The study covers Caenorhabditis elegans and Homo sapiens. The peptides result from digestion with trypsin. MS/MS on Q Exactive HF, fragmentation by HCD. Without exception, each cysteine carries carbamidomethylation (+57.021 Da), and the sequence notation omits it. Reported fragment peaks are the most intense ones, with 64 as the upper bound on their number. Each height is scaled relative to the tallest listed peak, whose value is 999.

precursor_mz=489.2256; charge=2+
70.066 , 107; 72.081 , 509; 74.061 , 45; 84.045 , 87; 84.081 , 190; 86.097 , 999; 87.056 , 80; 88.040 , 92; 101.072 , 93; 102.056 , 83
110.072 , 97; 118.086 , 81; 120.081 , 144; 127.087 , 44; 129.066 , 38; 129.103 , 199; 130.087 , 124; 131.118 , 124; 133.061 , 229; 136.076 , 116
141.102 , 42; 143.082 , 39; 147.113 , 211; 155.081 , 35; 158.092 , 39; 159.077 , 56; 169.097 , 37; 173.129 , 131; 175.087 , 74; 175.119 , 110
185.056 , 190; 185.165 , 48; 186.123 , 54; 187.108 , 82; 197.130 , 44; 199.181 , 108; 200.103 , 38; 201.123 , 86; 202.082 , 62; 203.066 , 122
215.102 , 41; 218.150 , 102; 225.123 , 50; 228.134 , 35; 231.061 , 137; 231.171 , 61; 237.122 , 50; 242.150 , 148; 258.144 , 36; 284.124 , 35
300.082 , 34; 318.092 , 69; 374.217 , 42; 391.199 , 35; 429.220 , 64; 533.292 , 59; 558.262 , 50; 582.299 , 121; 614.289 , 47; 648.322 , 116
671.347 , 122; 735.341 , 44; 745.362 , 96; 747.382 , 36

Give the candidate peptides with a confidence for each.
DDVDSDIAK
Chance of being right: 98%

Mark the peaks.
imm. V = 72.081; imm. K-NH3 = 84.081; imm. L/I = 86.097; a1 = 88.040; y1-H2O = 129.103; y1-NH3 = 130.087; y1 = 147.113; y2-NH3 = 201.123; a2 = 203.066; y2 = 218.150; b2 = 231.061; y5-H2O 2+ = 258.144; internal DSD-H2O = 300.082; internal DSD = 318.092; y5 = 533.292; y6 = 648.322; y7 = 747.382